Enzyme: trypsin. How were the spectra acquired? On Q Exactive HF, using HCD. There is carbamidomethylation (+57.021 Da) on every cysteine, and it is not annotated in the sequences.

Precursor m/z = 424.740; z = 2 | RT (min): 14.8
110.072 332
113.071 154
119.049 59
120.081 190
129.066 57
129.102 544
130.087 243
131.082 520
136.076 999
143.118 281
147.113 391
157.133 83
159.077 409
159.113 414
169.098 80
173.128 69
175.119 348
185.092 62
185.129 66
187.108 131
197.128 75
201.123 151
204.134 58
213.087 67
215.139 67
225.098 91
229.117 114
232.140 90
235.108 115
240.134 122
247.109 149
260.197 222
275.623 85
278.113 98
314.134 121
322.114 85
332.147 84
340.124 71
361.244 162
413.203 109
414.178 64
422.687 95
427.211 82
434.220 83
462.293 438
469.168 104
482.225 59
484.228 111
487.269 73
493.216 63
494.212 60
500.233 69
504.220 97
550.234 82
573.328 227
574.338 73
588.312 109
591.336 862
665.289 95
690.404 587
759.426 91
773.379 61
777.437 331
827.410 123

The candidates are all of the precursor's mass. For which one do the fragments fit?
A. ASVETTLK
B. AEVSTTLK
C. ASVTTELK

A (ASVETTLK).

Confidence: very strong, 99%
Annotated peaks: y(1) +K = 147.113; y(2) +L = 260.197; y(3) +T = 361.244; y(4) +T = 462.293; y(5) +E = 591.336; y(6) +V = 690.404; y(7) +S = 777.437; b(2) +AS = 159.077; y(1)-H2O = 129.102; y(1)-NH3 = 130.087; y(5)-H2O = 573.328; y(7)-H2O = 759.426; b(3)-H2O = 240.134; a(2) = 131.082; ETT-H2O internal = 314.134; ETT internal = 332.147